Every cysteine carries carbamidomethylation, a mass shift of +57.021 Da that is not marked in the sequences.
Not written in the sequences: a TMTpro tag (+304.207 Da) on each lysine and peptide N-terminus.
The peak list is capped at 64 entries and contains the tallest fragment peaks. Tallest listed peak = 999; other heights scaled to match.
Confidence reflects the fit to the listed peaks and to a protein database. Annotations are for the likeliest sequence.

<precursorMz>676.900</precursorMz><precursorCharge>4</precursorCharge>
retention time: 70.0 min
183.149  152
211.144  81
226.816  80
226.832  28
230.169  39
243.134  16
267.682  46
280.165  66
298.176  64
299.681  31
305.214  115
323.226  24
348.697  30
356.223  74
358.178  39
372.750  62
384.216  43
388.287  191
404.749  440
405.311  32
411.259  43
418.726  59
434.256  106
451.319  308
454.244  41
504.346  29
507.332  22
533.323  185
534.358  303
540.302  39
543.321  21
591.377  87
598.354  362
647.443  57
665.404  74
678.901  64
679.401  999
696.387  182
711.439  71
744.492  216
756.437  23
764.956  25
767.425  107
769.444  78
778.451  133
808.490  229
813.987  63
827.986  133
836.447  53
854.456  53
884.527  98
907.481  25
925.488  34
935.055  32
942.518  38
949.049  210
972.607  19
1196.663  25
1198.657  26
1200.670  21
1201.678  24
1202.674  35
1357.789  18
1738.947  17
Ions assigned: 451.319 (y1) | 598.354 (y2) | 299.681 (y2^2) | 711.439 (y3) | 356.223 (y3^2) | 808.490 (y4) | 404.749 (y4^2) | 434.256 (b1) | 533.323 (b2) | 696.387 (b3) | 767.425 (b4) | 854.456 (b5) | 925.488 (b6) | 1357.789 (b7) | 679.401 (b7^2) | 778.451 (b9^2) | 827.986 (b10^2) | 884.527 (b11^2) | 949.049 (b12^2) | 534.358 (y2-CH4SO) | 267.682 (y2-CH4SO^2) | 647.443 (y3-CH4SO) | 744.492 (y4-CH4SO) | 372.750 (y4-CH4SO^2) | 836.447 (b5-H2O) | 907.481 (b6-H2O) | 769.444 (b9-H2O^2) | 183.149 (internal-PI-CO) | 211.144 (internal-PI) | 243.134 (internal-LE) | 280.165 (internal-PTV-H2O) | 298.176 (internal-PTV) | 358.178 (internal-PIM[Oxidation]) | 411.259 (internal-PTVL) | 504.346 (internal-AK) | 540.302 (internal-PTVLE) | 591.377 (internal-SAK) | 305.214 (cleaved tag)
Possible sequences:
1. EVYASAKPTVLEPIM[Oxidation]K | 99%
Formula: C105[13C]21H209N21[15N]6O34S
Calculated monoisotopic mass: 2703.5703 Da
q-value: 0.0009
Protein's organism: Bdellovibrio bacteriovorus
Observed mass: 2703.571 Da

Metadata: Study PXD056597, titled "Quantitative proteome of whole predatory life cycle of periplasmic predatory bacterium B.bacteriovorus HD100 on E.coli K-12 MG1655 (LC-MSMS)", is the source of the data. The sample was prepared from Bdellovibrio bacteriovorus HD100. Recorded for this sample: strain: HD100 and K-12 MG1655; material: cell pellet; genotype: wild type; medium: Ca/HEPES buffer. The peptides come from proteins digested with trypsin. Recorded on Orbitrap Fusion Lumos.